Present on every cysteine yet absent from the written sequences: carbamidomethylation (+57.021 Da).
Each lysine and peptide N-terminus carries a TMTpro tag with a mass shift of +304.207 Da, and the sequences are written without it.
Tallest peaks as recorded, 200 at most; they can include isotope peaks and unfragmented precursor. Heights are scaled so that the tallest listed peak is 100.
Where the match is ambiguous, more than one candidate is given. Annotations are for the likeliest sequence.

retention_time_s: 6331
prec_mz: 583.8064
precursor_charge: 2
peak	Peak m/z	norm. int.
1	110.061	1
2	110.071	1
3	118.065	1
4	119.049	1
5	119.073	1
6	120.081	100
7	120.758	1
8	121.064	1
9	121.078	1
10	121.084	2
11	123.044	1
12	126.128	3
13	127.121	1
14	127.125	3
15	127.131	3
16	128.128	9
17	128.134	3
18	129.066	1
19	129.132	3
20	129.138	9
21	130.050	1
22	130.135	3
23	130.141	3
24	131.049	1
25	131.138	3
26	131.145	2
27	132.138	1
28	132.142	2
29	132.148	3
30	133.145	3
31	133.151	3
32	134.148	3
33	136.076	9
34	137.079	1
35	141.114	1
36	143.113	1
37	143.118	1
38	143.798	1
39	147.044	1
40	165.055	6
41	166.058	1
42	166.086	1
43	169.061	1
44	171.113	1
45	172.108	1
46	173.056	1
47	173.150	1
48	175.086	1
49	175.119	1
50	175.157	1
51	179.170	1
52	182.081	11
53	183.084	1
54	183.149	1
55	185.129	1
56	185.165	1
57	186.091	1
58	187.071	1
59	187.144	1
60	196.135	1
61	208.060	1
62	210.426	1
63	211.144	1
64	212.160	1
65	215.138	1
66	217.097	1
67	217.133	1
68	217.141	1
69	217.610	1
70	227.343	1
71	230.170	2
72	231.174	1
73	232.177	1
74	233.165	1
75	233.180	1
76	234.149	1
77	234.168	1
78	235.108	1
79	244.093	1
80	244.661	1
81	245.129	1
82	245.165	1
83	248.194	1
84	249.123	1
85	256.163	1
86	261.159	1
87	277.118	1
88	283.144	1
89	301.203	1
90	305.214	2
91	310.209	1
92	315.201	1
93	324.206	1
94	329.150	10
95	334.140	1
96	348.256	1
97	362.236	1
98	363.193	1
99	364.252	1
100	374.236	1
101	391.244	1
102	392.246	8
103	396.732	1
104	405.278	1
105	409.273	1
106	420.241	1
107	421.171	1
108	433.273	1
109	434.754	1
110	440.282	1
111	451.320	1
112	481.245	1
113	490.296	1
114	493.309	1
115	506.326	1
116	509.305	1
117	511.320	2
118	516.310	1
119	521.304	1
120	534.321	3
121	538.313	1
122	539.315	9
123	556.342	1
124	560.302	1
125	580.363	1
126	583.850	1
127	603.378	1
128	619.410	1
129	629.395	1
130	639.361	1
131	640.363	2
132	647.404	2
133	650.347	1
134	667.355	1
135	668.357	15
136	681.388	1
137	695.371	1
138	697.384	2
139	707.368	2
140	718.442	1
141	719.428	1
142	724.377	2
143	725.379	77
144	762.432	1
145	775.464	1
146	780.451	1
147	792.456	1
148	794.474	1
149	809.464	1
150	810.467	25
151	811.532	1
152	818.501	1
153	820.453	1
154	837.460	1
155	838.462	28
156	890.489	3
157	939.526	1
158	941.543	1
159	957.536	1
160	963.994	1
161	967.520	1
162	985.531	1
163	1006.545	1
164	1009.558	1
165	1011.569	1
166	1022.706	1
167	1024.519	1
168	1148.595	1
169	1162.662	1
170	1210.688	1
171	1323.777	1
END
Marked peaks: y1 +Y at 182.081, y2 +F at 329.150, b1 +S at 392.246, b2 +F at 539.315, b3 +E at 668.357, b4 +G at 725.379, b5 +L at 838.462, b6 +F at 985.531, y4-H2O at 481.245, b2-H2O at 521.304, b3-H2O at 650.347, b4-H2O at 707.368, b5-H2O at 820.453, b6-H2O at 967.520, a1 at 364.252, a2 at 511.320, a3 at 640.363, a4 at 697.384, a5 at 810.467, a6 at 957.536, internal GL-CO at 143.118, internal EG-H2O at 169.061, internal GL at 171.113, internal EG at 187.071, internal LF-CO at 233.165, internal FE-CO at 249.123, internal LF at 261.159, internal FE at 277.118, internal FEG at 334.140, imm. F at 120.081, imm. Y at 136.076, cleaved tag at 305.214, tag reporter at 126.128, tag reporter at 127.121, tag reporter at 127.125, tag reporter at 127.131, tag reporter at 128.128, tag reporter at 128.134, tag reporter at 129.132, tag reporter at 129.138, tag reporter at 130.135, tag reporter at 130.141, tag reporter at 131.138, tag reporter at 131.145, tag reporter at 132.138, tag reporter at 132.142, tag reporter at 132.148, tag reporter at 133.145, tag reporter at 133.151, tag reporter at 134.148, imm. Y 13C at 137.079, y1 13C at 183.084, internal LF-CO 13C at 234.168
What it could be:
1. SFEGLFY (high, 99%)
PTMs: only the fixed ones
Formula: C51[13C]7H80N8[15N]2O15
Calculated mass: 1165.5980 Da
Mass error: +0.2 ppm
Share of listed intensity explained: 90%
Protein: Clathrin heavy chain 1 (Cltc, P11442)
Protein positions: 707-713
Neutral mass: 1165.598 Da
Peptide ends: one end was not made by the enzyme

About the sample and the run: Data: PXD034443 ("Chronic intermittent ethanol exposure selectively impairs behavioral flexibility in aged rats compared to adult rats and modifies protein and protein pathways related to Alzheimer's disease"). The sample was obtained from Rattus norvegicus. The peptides come from proteins digested with trypsin. Acquisition instrument: Q Exactive HF.